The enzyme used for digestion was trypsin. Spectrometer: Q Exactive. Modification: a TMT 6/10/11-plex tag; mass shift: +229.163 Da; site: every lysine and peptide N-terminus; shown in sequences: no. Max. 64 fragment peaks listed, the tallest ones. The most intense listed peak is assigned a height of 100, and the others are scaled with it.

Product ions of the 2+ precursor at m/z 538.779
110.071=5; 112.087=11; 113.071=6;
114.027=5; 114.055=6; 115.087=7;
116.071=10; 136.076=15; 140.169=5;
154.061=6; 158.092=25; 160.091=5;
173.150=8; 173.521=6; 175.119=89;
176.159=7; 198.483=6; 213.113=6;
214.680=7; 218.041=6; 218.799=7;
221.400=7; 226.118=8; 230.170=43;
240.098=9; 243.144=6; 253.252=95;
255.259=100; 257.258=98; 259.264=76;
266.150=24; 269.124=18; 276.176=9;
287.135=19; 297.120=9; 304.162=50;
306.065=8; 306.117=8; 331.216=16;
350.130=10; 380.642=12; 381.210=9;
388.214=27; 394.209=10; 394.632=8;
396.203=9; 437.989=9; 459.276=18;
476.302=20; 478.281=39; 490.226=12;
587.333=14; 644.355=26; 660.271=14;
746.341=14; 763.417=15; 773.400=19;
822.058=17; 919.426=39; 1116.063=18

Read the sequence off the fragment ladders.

Precursor m/z 538.779 at 2+ works out to 1075.543 Da neutral mass.

y fragments, read from the C-terminus, starting with one water and one proton (19.018):
y1 175.119: +156.101 = R
y2 304.162: +129.043 = E
y 490.226: +186.064 = a gap that may be W, or A + D, or E + G (this step gives no order)
y 746.341: +256.115 = tentatively Q + Q
Subtract the last y ion from the whole peptide (MH+): 330.21 = T with the terminal +229.16

b series (read from the N-terminus; start 1.007, a proton):
b1 331.216: +330.209 = T with the terminal +229.16
b2 459.276: +128.060 = Q
b3 587.333: +128.057 = Q
b4 644.355: +57.022 = G
b5 773.400: +129.045 = E
MH+ minus water minus the last b ion: 285.14 = a gap that may be E + R, or V + W (this step gives no order)

The spectrum matches TQQGEER, whose calculated mass is 1075.546 Da.

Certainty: confident
Peaks accounted for: 112.087 -> Imm-R-NH3; 158.092 -> y1-NH3; 175.119 -> y1; 230.170 -> tag ion; 287.135 -> y2-NH3; 304.162 -> y2; 331.216 -> b1; 459.276 -> b2; 490.226 -> y4; 587.333 -> b3; 644.355 -> b4; 746.341 -> y6; 773.400 -> b5